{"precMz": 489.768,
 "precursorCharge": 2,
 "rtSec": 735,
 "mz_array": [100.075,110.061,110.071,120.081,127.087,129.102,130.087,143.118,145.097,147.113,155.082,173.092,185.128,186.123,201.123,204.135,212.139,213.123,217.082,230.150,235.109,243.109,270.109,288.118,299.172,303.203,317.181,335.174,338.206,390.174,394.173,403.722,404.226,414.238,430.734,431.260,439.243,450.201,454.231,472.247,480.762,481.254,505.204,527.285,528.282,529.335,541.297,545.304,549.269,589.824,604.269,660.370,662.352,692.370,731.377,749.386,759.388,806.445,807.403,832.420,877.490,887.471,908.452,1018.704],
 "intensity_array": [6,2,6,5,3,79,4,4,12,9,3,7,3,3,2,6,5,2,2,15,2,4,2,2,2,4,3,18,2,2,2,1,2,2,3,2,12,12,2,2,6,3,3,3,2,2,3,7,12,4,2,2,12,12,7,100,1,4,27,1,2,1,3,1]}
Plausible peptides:
* TKSLVDGMK 0.98
PTMs: none
Calculated mass: 977.5216 Da
Matched intensity: 65%
Backbone bonds with an ion: 7 of 8
Taxon: Akkermansia muciniphila
Measured neutral mass: 977.521 Da
Peaks accounted for:
mz,ion
129.102,y1-H2O
130.087,y1-NH3
147.113,y1
201.123,internal-SL
212.139,b2-H2O
213.123,b2-NH3
230.150,b2
299.172,b3-H2O
317.181,b3
335.174,y3
430.734,y8-NH3^2
439.243,y8^2
450.201,y4
480.762,p-H2O^2
481.254,p-NH3^2
529.335,b5
549.269,y5
662.352,y6
731.377,y7-H2O
749.386,y7
832.420,b8

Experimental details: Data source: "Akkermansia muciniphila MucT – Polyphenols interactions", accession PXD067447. The sample originates from Akkermansia muciniphila ATCC BAA-835. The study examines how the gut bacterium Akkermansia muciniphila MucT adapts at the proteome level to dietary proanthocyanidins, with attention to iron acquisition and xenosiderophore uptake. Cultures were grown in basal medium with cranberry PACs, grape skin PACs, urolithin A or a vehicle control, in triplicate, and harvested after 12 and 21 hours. Recorded for this sample: strain: MucT (ATCC BAA-835); material: cells; medium: basal medium; treatment: vehicle control; time: 12 h. Digestion of the proteins employed trypsin. The instrument in this experiment was Orbitrap Exploris 480; ions were fragmented by HCD.